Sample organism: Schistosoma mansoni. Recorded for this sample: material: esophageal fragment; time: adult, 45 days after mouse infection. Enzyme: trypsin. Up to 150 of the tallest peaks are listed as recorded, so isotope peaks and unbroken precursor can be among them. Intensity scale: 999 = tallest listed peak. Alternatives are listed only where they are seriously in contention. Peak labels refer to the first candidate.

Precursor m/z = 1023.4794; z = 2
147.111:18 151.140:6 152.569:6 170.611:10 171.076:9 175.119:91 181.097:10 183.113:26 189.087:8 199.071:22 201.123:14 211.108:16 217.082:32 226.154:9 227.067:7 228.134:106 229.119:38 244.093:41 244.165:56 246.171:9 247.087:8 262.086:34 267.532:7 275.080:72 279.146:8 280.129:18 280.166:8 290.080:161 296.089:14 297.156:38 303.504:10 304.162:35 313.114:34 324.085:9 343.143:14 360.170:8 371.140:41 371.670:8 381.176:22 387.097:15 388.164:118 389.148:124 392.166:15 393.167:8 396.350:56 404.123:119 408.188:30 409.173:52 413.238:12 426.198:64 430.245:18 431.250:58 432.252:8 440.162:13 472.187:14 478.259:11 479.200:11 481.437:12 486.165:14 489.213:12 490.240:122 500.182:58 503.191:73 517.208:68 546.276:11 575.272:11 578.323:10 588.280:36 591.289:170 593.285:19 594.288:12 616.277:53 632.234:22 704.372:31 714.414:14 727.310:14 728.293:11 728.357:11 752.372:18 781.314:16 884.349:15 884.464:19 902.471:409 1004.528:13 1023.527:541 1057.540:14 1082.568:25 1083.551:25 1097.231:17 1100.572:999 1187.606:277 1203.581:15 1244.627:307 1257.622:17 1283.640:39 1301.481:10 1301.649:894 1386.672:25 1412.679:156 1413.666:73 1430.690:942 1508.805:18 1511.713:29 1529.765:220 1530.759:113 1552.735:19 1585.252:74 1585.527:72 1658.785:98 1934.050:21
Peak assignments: 175.119 [y1 +R]; 304.162 [y2 +E]; 490.240 [y3 +W]; 591.289 [y4 +T]; 704.372 [y5 +L]; 902.471 [y7 +PT]; 1100.572 [y9 +PT]; 1187.606 [y10 +S]; 1244.627 [y11 +G]; 1301.649 [y12 +G]; 1430.690 [y13 +E]; 1529.765 [y14 +V]; 228.134 [b2 +LN]; 388.164 [b3 +C(+57.02)]; 517.208 [b4 +E]; 616.277 [b5 +V]; 884.464 [y7-H2O]; 1082.568 [y9-H2O]; 1083.551 [y9-NH3]; 1283.640 [y12-H2O]; 1412.679 [y13-H2O]; 211.108 [b2-NH3]; 371.140 [b3-NH3]; 500.182 [b4-NH3]; 727.310 [b6-H2O]; 728.293 [b6-NH3]; 360.170 [a3]; 489.213 [a4]; 588.280 [a5]; 201.123 [EV-CO internal]; 229.119 [EV internal]; 244.093 [EGG internal]; 247.087 [NC(+57.02)-CO internal]; 262.086 [C(+57.02)E-CO internal]; 275.080 [NC(+57.02) internal]; 290.080 [C(+57.02)E internal]; 389.148 [C(+57.02)EV internal]; 404.123 [NC(+57.02)E internal]; 413.238 [TPTL internal]; 503.191 [NC(+57.02)EV internal]; 728.357 [PTLTWE internal]; 1530.759 [y14+i]
Peptide matches:
#1 LNC(+57.02)EVEGGSPTPTLTWER | 99%
Modifications: carbamidomethylation on C3; Molecular formula: C87H136N24O31S; Precursor error: -4.0 ppm; Explained intensity: 75%; Cleavages seen: 14 of 17; Protein match: Hemicentin-1 (A0A5K4FDL1); Location: 2710-2727; Neutral mass: 2044.944 Da